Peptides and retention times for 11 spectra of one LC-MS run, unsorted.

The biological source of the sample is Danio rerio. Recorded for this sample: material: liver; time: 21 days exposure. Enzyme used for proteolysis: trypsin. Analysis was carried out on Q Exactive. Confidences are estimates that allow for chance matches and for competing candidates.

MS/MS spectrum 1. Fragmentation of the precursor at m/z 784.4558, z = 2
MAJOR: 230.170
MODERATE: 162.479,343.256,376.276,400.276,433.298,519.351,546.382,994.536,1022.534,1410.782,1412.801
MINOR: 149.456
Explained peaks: 376.276: y1; 433.298: y2; 546.382: y3; 343.256: b1; 400.276: b2; 1022.534: b8; 519.351: a3; 994.536: a8; 230.170: intact tag
Assignment: [TMT6plex]-LGFTGSTEIGK[TMT6plex] (confident)
Eluted at 42.8 min

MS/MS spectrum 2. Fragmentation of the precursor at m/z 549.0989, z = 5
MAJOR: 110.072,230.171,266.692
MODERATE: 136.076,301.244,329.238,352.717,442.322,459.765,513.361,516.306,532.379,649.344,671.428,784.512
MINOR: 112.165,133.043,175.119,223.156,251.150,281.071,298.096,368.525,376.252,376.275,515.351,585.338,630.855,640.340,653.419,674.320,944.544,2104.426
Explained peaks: 175.119: y1; 532.379: y2; 266.692: y2++; 352.717: y4++; 459.765: y6++; 516.306: y7++; 329.238: b1; 442.322: b2; 513.361: b3; 671.428: b5; 784.512: b6; 944.544: b7; 649.344: b10++; 515.351: y2-NH3; 653.419: b5-H2O; 640.340: b10-H2O++; 301.244: a1; 223.156: int HL-CO; 251.150: int HL; 298.096: int C[Carbamidomethyl]H; 110.072: immonium H; 133.043: immonium C(cam); 136.076: immonium Y; 230.171: intact tag
Assignment: [TMT6plex]-VIATGLC[Carbamidomethyl]HTDLYHLVDGDK[TMT6plex]R (confident)
Eluted at 58.9 min

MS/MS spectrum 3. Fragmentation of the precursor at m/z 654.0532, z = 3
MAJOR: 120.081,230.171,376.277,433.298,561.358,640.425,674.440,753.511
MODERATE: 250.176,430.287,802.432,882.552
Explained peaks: 376.277: y1; 433.298: y2; 561.358: y3; 674.440: y4; 430.287: b2; 640.425: b4; 753.511: b5; 882.552: b6; 120.081: immonium F; 230.171: intact tag
Assignment: [TMT6plex]-ISPLLEEQFLQGK[TMT6plex] (confident)
Eluted at 89.8 min

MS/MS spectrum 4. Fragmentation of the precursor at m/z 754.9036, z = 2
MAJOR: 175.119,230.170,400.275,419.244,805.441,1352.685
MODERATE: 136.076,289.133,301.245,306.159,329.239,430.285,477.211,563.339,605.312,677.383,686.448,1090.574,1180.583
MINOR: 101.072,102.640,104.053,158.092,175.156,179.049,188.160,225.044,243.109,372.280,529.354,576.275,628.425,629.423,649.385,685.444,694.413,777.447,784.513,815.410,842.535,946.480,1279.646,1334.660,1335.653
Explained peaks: 175.119: y1; 306.159: y2; 419.244: y3; 605.312: y5; 946.480: y8; 1180.583: y10; 329.239: b1; 400.275: b2; 563.339: b3; 677.383: b4; 805.441: b5; 1090.574: b8; 158.092: y1-NH3; 289.133: y2-NH3; 815.410: y7-NH3; 301.245: a1; 372.280: a2; 649.385: a4; 777.447: a5; 243.109: int NQ; 477.211: int AYNQ; 101.072: immonium Q; 104.053: immonium M; 136.076: immonium Y; 230.170: intact tag
Assignment: [TMT6plex]-VAYNQVADIMR (confident)
Eluted at 48.8 min

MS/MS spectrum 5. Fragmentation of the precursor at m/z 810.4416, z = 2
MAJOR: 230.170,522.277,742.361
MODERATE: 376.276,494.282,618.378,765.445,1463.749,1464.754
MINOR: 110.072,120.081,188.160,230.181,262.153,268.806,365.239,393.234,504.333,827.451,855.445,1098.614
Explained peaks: 376.276: y1; 504.333: y2; 618.378: y3; 765.445: y4; 1098.614: y7; 393.234: b1; 522.277: b2; 742.361: b4; 855.445: b5; 365.239: a1; 494.282: a2; 827.451: a5; 120.081: immonium F; 230.170: intact tag
Assignment: [TMT6plex]-YEYGIFNQK[TMT6plex] (confident)
Eluted at 50.5 min

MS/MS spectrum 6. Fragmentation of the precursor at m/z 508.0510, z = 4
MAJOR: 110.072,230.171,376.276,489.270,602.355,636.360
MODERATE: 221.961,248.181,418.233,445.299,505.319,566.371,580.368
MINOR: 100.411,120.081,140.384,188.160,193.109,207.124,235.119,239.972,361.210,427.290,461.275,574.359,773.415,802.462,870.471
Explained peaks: 376.276: y1; 505.319: y2; 636.360: y3; 773.415: y4; 870.471: y5; 361.210: b1; 418.233: b2; 489.270: b3; 602.355: b4; 580.368: b7++; 461.275: a3; 574.359: a4; 207.124: int PH-CO; 235.119: int PH; 427.290: int SK[TMT6plex]-H2O; 445.299: int SK[TMT6plex]; 110.072: immonium H; 230.171: intact tag
Assignment: [TMT6plex]-MGALISK[TMT6plex]PHMEK[TMT6plex] (confident)
Eluted at 34.3 min

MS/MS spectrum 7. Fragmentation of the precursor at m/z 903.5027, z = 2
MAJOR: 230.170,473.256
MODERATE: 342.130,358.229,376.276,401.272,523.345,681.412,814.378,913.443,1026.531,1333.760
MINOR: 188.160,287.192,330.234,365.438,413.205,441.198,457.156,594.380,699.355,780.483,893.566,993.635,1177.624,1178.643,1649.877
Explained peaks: 376.276: y1; 523.345: y2; 594.380: y3; 681.412: y4; 780.483: y5; 893.566: y6; 1333.760: y10; 287.192: b1; 358.229: b2; 473.256: b3; 699.355: b5; 814.378: b6; 913.443: b7; 1026.531: b8; 330.234: a2; 342.130: int DPE; 441.198: int PEDV; 457.156: int DPED; 230.170: intact tag
Assignment: [TMT6plex]-GADPEDVIVSAFK[TMT6plex] (confident)
Eluted at 86.9 min

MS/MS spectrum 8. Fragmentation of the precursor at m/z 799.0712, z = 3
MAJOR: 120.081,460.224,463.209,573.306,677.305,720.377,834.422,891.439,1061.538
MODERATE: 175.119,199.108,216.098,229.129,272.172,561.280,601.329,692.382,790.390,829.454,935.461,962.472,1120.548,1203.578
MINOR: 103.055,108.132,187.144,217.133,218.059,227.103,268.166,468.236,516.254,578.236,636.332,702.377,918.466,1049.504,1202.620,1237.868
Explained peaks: 175.119: y1; 463.209: y4; 578.236: y5; 677.305: y6; 790.390: y7; 891.439: y8; 962.472: y9; 1061.538: y10; 460.224: b2; 573.306: b3; 720.377: b4; 834.422: b5; 935.461: b6; 1049.504: b7; 1120.548: b8; 229.129: y2-NH3; 1203.578: b9-H2O; 692.382: a4; 216.098: int NT; 218.059: int GC[Carbamidomethyl]; 120.081: immonium F
Assignment: [TMT6plex]-DDLFNTNATIVATLVDGC[Carbamidomethyl]AR (confident)
Eluted at 114.5 min

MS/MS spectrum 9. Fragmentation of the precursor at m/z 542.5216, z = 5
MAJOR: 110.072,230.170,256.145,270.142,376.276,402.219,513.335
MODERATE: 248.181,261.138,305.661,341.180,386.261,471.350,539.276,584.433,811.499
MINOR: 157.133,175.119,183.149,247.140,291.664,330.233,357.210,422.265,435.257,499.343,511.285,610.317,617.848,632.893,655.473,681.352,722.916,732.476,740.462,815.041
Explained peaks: 376.276: y1; 513.335: y2; 740.462: y4; 811.499: y5; 617.848: y9++; 722.916: y11++; 402.219: b2; 539.276: b3; 270.142: b3++; 610.317: b4; 305.661: b4++; 681.352: b5; 341.180: b5++; 632.893: b8++; 422.265: b8+++; 261.138: b3-H2O++; 511.285: a3; 471.350: int LK[TMT6plex]; 584.433: int LLK[TMT6plex]; 655.473: int ALLK[TMT6plex]; 110.072: immonium H; 230.170: intact tag
Assignment: [TMT6plex]-GDHAALLK[TMT6plex]PLANTHANIHK[TMT6plex] (confident)
Eluted at 23.9 min

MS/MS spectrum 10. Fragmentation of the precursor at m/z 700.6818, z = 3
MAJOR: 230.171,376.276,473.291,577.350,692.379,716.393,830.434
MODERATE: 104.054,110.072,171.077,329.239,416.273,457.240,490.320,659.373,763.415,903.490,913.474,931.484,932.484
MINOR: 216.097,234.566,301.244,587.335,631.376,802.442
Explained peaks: 376.276: y1; 490.320: y2; 577.350: y3; 692.379: y4; 763.415: y5; 329.239: b1; 416.273: b2; 473.291: b3; 659.373: b4; 716.393: b5; 830.434: b6; 931.484: b7; 913.474: b7-H2O; 301.244: a1; 631.376: a4; 802.442: a6; 903.490: a7; 216.097: int NT; 104.054: immonium M; 230.171: intact tag
Assignment: [TMT6plex]-VSGWGNTMSSTADSNK[TMT6plex] (confident)
Eluted at 29.7 min

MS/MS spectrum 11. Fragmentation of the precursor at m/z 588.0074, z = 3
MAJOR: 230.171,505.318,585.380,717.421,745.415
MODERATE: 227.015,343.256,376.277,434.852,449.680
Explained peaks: 376.277: y1; 505.318: y2; 343.256: b1; 585.380: b3; 745.415: b4; 717.421: a4; 230.171: intact tag
Assignment: [TMT6plex]-IIEC[Carbamidomethyl]IQTGIEK[TMT6plex] (confident)
Eluted at 66.6 min